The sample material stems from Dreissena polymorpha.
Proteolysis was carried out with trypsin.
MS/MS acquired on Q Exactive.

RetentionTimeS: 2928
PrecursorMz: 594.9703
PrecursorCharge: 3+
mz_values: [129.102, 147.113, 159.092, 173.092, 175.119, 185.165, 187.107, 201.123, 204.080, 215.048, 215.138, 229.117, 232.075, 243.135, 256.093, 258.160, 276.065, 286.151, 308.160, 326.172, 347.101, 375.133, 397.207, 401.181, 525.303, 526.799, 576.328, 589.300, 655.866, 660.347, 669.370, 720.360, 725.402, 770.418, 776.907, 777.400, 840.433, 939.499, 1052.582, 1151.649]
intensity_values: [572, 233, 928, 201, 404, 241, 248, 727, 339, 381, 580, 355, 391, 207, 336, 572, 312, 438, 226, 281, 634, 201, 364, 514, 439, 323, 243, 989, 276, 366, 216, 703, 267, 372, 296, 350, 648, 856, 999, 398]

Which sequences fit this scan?
AC(+57.02)DVWVLVDQQGHKK
Confidence: firm

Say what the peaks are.
- y1-H2O, 129.10
- y1, 147.11
- W immonium, 159.09
- a2, 204.08
- b2, 232.08
- int. C(+57.02)D, 276.07
- b3, 347.10
- int. C(+57.02)DV, 375.13
- int. DVW, 401.18
- y9^2, 526.80
- y10^2, 576.33
- prec-NH3^3, 589.30
- y11^2, 669.37
- y6, 725.40
- y7, 840.43
- y8, 939.50
- y9, 1052.58
- y10, 1151.65

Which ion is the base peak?
For m/z 1052.582, the assignment is y9: the last 9 residues (LVDQQGHKK), charge 1+.

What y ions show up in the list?
y1, y6, y7, y8, y9, y10 and y11.